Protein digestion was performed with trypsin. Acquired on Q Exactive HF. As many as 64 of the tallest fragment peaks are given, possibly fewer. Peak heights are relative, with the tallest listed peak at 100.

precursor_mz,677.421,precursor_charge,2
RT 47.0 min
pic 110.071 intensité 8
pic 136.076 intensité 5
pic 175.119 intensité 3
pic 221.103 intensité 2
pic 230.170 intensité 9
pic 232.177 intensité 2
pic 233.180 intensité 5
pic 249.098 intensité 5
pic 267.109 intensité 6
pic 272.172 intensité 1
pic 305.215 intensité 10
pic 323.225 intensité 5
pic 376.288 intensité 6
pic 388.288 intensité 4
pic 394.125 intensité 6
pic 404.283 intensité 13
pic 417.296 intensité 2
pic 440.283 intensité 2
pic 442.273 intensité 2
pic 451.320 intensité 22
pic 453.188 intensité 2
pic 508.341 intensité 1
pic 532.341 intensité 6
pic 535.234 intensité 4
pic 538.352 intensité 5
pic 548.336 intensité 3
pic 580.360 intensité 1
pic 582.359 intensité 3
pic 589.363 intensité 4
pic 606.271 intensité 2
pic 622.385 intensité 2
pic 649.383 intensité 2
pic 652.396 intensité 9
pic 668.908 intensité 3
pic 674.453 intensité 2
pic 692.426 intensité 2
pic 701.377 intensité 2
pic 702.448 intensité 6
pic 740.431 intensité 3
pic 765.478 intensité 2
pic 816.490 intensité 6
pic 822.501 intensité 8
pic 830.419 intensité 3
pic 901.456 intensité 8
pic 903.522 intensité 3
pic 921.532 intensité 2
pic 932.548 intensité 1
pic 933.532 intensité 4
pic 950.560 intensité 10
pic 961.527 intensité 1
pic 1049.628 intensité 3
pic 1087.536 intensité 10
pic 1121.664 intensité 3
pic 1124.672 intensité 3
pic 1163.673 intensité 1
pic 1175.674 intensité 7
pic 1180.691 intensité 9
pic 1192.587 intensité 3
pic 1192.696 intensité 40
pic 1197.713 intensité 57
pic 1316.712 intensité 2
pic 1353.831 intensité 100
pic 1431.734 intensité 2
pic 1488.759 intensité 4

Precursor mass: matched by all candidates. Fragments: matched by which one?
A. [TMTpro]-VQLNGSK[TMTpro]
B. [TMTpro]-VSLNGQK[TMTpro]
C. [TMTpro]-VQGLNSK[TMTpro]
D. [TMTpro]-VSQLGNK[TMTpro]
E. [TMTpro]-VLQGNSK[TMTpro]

[TMTpro]-VQGLNSK[TMTpro] (C). Matched b and y ions stand at 8 for A, 4 for B, 12 for C, 5 for D and 8 for E.

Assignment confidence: very strong, 99%
Peak assignments:
  305.22 cleaved tag
  376.29 a1
  404.28 b1
  451.32 y1
  532.34 b2
  538.35 y2
  589.36 b3
  652.40 y3
  668.91 p-NH3^2
  674.45 a4
  702.45 b4
  765.48 y4
  816.49 b5
  822.50 y5
  903.52 b6
  932.55 y6-H2O
  933.53 y6-NH3
  950.56 y6
  1353.83 p